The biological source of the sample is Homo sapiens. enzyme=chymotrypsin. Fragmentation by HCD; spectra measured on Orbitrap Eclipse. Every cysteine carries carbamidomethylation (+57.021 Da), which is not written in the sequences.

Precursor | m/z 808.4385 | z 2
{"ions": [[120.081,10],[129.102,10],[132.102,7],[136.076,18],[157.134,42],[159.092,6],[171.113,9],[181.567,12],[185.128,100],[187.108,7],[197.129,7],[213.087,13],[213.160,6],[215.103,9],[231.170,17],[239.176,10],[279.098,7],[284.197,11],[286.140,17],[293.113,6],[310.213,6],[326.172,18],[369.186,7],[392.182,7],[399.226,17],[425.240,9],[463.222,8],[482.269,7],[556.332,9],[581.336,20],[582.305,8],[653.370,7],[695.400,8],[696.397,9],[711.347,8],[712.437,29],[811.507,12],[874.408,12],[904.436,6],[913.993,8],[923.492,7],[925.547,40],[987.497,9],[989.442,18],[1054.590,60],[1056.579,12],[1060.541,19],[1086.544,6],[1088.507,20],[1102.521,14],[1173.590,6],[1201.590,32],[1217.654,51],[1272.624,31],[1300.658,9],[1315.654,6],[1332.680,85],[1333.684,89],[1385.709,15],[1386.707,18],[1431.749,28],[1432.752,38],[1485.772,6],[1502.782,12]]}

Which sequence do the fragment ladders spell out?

Converting the precursor at m/z 808.4385 (2+) to neutral mass gives 1614.862 Da.

y series, read from the C-terminus, starting from water plus a proton (19.018):
y1 132.102: +113.084 = L/I
y2 231.170: +99.068 = V
y ion 556.332: +325.162 = residues left unassigned
y ion 712.437: +156.105 = R
y ion 811.507: +99.070 = V
y ion 925.547: +114.040 = N
y ion 1054.590: +129.043 = E
y ion 1217.654: +163.064 = Y
y ion 1332.680: +115.026 = D
y ion 1431.749: +99.069 = V
y ion 1502.782: +71.033 = A
Last y ion to whole peptide (MH+): 113.09 = L/I

b-ion ladder, read starting at the N-terminus, from a single proton (1.007):
b2 185.128: +184.121 = perhaps A + L/I (order unknown)
b3 284.197: +99.069 = V
b4 399.226: +115.029 = D
b ion 904.436: +505.210 = residues left unassigned
b ion 1060.541: +156.105 = R
b ion 1272.624: +212.083 = perhaps D + P (order unknown)
b ion 1385.709: +113.085 = L/I
Last b -> MH+ - H2O (whole peptide): 212.15 = perhaps L/I + V (order unknown)

Sequence with mass gaps: LAVDYENVR[212.083]LVL. L = Leu or Ile.

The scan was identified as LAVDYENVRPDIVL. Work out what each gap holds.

212.083 Da is PD, whose residues add up to 212.080.
The whole peptide comes to 1614.862 Da, against 1614.862 measured.

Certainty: near certain, 99%
Peak annotations:
y1: 132.102
imm Y: 136.076
a2: 157.134
AV internal: 171.113
b2: 185.128
VD-CO internal: 187.108
PD internal: 213.087
y2-H2O: 213.160
VD internal: 215.103
y2: 231.170
DY internal: 279.098
b3: 284.197
AVD internal: 286.140
YE internal: 293.113
PDI internal: 326.172
RPD internal: 369.186
b4: 399.226
PDIV internal: 425.240
RPDI internal: 482.269
y5: 556.332
y6: 712.437
y7: 811.507
b8: 904.436
y8: 925.547
y9: 1054.590
b9: 1060.541
y10: 1217.654
b11: 1272.624
y11-NH3: 1315.654
y11: 1332.680
y11 13C: 1333.684
b12: 1385.709
b12 13C: 1386.707
y12: 1431.749
y12 13C: 1432.752
y13-NH3: 1485.772
y13: 1502.782